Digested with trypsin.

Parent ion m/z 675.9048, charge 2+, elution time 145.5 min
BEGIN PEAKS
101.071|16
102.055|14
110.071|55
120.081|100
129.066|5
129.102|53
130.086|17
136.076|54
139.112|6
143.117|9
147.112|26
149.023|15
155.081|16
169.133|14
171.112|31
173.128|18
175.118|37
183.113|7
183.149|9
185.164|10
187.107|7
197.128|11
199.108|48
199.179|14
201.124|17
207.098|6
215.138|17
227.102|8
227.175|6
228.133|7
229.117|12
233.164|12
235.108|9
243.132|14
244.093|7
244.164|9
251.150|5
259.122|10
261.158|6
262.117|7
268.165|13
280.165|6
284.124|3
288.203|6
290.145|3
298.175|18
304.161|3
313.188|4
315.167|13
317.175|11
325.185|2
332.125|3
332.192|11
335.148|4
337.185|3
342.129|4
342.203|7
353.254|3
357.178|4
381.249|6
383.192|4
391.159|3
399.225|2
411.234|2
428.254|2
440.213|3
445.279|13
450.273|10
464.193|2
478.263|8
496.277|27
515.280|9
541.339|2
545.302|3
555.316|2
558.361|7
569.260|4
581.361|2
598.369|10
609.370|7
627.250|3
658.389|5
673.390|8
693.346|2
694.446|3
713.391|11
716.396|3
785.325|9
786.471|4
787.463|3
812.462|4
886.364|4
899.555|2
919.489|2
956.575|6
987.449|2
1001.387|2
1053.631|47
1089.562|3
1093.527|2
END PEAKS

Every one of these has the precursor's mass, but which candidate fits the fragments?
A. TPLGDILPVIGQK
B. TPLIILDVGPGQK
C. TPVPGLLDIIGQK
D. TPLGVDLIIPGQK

(C)
Matches (b and y ions) = 4 for A, 3 for B, 11 for C and 3 for D.

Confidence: high, 99%
Peaks accounted for: [(129.10, "y_1-H2O"), (199.11, "b_2"), (1053.63, "y_10"), (171.11, "a_2"), (496.28, "int(PGLLD)"), (147.11, "y_1"), (298.18, "b_3"), (130.09, "y_1-NH3"), (101.07, "imm Q"), (315.17, "y_3-NH3"), (268.17, "int(PGL)"), (445.28, "y_4"), (332.19, "y_3"), (673.39, "y_6"), (558.36, "y_5"), (342.20, "int(LLD)"), (956.58, "y_9"), (381.25, "int(PGLL)"), (280.17, "b_3-H2O"), (786.47, "y_7"), (428.25, "y_4-NH3"), (541.34, "y_5-NH3"), (899.56, "y_8"), (399.23, "int(GLLD)")]